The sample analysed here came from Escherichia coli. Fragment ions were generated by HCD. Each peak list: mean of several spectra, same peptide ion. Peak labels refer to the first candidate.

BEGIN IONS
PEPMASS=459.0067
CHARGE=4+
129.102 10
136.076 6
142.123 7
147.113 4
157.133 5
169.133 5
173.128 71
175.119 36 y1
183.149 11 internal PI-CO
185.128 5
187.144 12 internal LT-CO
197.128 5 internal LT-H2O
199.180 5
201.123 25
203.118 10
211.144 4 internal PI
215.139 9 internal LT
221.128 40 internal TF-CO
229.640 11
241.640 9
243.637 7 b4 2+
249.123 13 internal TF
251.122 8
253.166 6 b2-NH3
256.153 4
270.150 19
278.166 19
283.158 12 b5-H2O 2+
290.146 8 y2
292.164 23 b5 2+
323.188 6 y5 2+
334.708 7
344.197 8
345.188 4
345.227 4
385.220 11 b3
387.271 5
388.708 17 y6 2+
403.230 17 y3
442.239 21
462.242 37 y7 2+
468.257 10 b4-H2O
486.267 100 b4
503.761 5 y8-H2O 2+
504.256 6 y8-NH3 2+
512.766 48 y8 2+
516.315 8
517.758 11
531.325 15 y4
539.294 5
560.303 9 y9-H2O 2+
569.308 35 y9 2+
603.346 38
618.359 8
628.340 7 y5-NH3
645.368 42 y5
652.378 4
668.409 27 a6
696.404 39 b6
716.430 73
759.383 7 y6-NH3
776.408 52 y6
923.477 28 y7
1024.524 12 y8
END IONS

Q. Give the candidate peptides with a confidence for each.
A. LRDTPILTFMNKLDR
Probability: 0.99

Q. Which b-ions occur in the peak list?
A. b3, b4, b5 and b6.

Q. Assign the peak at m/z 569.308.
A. The peak at m/z 569.308 is the ion y9 2+, which here means the last 9 residues (LTFMNKLDR), charge 2+.